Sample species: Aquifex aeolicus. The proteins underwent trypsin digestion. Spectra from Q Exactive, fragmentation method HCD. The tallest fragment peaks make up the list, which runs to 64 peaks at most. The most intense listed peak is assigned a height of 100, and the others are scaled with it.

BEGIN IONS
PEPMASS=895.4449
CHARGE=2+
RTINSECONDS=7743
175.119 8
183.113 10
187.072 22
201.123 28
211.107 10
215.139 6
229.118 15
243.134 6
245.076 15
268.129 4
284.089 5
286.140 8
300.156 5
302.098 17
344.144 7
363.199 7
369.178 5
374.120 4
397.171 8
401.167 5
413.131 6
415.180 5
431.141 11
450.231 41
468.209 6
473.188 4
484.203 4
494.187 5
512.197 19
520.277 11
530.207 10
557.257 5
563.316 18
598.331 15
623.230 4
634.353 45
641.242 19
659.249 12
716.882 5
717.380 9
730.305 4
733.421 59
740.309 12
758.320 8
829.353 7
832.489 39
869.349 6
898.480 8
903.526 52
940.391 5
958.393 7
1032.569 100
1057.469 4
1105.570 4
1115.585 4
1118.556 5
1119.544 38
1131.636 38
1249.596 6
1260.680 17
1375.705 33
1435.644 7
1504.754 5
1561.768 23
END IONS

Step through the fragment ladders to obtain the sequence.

The precursor is at m/z 895.4449, its charge is 2+, and its neutral mass is 1788.875 Da.

We read the y series from the C-terminus, starting from water plus a proton (19.018):
y1 175.119: +156.101 = R
y3 363.199: +188.080 = possibly G + M, or S + T
y4 450.231: +87.032 = S
y5 563.316: +113.085 = L/I
y6 634.353: +71.037 = A
y7 733.421: +99.068 = V
y8 832.489: +99.068 = V
y9 903.526: +71.037 = A
y10 1032.569: +129.043 = E
y11 1131.636: +99.067 = V
y12 1260.680: +129.044 = E
y13 1375.705: +115.025 = D
y14 1504.754: +129.049 = E
y15 1561.768: +57.014 = G
From the last y ion up to MH+: 228.11 = possibly D + L/I, or E + V

b ladder (N-terminus first), start = proton (1.007):
b2 229.118: +228.111 = possibly D + L/I, or E + V, or M + P
b3 286.140: +57.022 = G
b4 415.180: +129.040 = E
b5 530.207: +115.027 = D
b6 659.249: +129.042 = E
b7 758.320: +99.071 = V
b9 958.393: +200.073 = possibly A + E
b10 1057.469: +99.076 = V

Together the steps give [gap 228.111]GEDEVEAVVALS[gap 188.080]R, with each open stretch written as its mass. L is written for L/I.

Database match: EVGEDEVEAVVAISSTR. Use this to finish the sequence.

The gap of 228.111 is EV, calculated 228.111.
The gap of 188.080 is ST, calculated 188.080.
Calculated mass 1788.874 Da; observed 1788.875 Da.

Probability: 0.99
Ion assignments: 1032.569 = y10, 733.421 = y7, 903.526 = y9, 634.353 = y6, 450.231 = y4, 832.489 = y8, 1131.636 = y11, 1375.705 = y13, 201.123 = a2, 1561.768 = y15, 187.072 = GE internal, 641.242 = b6-H2O, 512.197 = b5-H2O, 563.316 = y5, 302.098 = GED internal, 1260.680 = y12, 245.076 = ED internal, 229.118 = b2, 659.249 = b6, 740.309 = b7-H2O, 431.141 = GEDE internal, 530.207 = b5, 211.107 = b2-H2O, 758.320 = b7, 175.119 = y1, 286.140 = b3, 397.171 = b4-H2O, 344.144 = DEV internal, 363.199 = y3, 958.393 = b9, 869.349 = b8-H2O, 284.089 = GED-H2O internal, 415.180 = b4, 401.167 = VGED internal, 300.156 = VEA internal, 940.391 = b9-H2O, 1504.754 = y14, 473.188 = EDEV internal, 374.120 = EDE internal, 268.129 = b3-H2O, 1057.469 = b10